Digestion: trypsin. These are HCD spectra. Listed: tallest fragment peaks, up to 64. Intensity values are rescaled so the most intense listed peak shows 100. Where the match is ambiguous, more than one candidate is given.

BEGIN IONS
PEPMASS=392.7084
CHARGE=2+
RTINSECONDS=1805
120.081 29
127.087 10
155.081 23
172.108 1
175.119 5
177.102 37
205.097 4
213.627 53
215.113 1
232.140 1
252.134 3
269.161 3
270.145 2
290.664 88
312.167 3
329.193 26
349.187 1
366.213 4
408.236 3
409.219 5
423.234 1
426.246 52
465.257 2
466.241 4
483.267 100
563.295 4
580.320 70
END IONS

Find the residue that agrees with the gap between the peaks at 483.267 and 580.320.
The spacing of 97.053 matches proline (P), whose residue mass is 97.053.

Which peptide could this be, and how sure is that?
GFPGPPGR - 0.99

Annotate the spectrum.
y1 at 175.119, y2 at 232.140, y3 at 329.193, y4 at 426.246, y4²⁺ at 213.627, y5 at 483.267, y6 at 580.320, y6²⁺ at 290.664, b2 at 205.097, y2-NH3 at 215.113, y3-NH3 at 312.167, y4-H2O at 408.236, y4-NH3 at 409.219, y5-NH3 at 466.241, y6-NH3 at 563.295, a2 at 177.102, internal-PG-CO at 127.087, internal-PG at 155.081, internal-PGP at 252.134, internal-PGPP at 349.187, imm(F) at 120.081

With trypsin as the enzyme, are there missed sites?
Missed sites: 0.

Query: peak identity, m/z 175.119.
m/z 175.119 is y1: the last residue (R), charge 1+.

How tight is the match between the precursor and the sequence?
Against the calculated m/z of 392.7087, the error is -0.7 ppm.

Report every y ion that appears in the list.
y1, y2, y3, y4, y5 and y6.